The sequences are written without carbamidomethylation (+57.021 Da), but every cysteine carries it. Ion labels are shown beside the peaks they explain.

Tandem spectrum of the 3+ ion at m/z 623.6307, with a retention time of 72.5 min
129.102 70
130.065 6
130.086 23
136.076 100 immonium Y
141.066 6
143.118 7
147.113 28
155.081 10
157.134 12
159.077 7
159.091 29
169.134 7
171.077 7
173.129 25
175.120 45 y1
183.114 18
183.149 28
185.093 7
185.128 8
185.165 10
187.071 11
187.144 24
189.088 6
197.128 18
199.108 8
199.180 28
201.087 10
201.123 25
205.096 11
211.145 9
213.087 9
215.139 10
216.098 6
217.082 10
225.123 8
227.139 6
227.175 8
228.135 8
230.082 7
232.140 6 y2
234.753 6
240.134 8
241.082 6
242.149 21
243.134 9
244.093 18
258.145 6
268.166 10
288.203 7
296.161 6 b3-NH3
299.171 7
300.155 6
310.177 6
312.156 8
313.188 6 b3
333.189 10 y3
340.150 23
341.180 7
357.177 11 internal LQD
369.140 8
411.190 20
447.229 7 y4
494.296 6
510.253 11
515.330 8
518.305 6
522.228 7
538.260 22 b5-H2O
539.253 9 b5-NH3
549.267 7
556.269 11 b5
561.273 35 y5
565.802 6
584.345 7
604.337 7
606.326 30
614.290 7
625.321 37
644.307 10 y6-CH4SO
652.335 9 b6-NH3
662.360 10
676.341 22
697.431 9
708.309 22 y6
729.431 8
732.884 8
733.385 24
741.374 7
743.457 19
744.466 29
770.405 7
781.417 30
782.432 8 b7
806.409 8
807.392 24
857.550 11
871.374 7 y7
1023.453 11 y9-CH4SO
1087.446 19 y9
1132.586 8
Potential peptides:
  QALQDLLSEYM[Oxidation]NNTGR [good, 95%]
Mods: oxidation on M11
Molecular formula: C77H125N23O29S
Theoretical neutral mass: 1867.8734 Da
Mass error: -1.7 ppm
Intensity explained: 25%
Backbone bonds with an ion: 10 of 15
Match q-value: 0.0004
Neutral mass: 1867.870 Da

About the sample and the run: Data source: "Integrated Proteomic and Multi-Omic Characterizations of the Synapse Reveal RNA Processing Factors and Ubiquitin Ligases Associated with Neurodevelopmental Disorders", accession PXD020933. Species listed for the study: Homo sapiens and Mus musculus. Proteins were subjected to digestion with trypsin. Data were collected with HCD fragmentation on Q Exactive.